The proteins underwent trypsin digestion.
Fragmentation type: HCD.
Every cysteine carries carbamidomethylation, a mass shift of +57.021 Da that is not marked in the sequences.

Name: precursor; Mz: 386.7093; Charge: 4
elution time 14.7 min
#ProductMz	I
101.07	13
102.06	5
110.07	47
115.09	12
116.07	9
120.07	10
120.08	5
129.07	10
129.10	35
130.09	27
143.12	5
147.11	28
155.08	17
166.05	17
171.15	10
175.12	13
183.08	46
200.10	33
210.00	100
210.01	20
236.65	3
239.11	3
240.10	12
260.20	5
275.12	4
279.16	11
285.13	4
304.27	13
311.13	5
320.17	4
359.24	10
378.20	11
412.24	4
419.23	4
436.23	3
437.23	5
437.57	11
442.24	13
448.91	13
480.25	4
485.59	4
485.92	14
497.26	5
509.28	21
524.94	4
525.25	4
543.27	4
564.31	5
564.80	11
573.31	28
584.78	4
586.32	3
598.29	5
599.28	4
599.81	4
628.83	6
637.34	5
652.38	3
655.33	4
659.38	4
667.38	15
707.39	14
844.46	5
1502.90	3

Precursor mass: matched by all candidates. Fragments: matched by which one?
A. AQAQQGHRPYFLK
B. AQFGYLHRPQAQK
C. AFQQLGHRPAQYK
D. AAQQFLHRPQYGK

Option A, AQAQQGHRPYFLK. b and y ion matches: 9 for A, 4 for B, 1 for C and 3 for D.

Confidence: 0.99
Peak annotations: immonium H = 110.07 | b2-NH3 = 183.08 | y1-H2O = 129.10 | b2 = 200.10 | y9++ = 573.31 | y1 = 147.11 | y1-NH3 = 130.09 | y8++ = 509.28 | y5 = 667.38 | immonium Q = 101.07 | y11+++ = 448.91 | y9-NH3++ = 564.80 | y10-NH3++ = 628.83 | y10++ = 637.34 | immonium F = 120.08 | y2 = 260.20 | y6++ = 412.24